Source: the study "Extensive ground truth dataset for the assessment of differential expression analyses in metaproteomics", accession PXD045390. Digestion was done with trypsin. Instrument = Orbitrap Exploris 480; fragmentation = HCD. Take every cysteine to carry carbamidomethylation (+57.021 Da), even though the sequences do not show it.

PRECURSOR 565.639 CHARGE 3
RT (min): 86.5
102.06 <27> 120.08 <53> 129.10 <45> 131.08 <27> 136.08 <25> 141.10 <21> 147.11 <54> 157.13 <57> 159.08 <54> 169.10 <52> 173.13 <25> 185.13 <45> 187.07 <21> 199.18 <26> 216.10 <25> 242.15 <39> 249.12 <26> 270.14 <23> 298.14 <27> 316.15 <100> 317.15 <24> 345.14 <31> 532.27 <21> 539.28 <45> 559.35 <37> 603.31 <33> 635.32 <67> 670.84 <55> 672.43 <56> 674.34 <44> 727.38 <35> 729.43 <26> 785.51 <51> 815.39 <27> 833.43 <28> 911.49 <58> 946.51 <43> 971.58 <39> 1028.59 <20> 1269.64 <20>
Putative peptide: AGLIAPDEKTFEYIK (90%)
Elemental formula: C79H123N17O24 | Monoisotopic mass: 1693.8927 Da | Cleavages seen: 4 of 14 | Neutral mass: 1693.895 Da
Fragment assignments:
* 102.06 = Imm-E
* 120.08 = Imm-F
* 129.10 = y1-H2O
* 136.08 = Imm-Y
* 147.11 = y1
* 242.15 = b3
* 635.32 = y10^2+
* 670.84 = y11^2+
* 727.38 = y12^2+
* 911.49 = y7-NH3
* 1269.64 = y10
Looks chimeric with: TGGELIVEALK/2 at m/z 565.33, with b2 159.08, b3 216.10, b4 345.14, y5 559.35, y6 672.43, y7 785.51, y9 971.58, y10 1028.59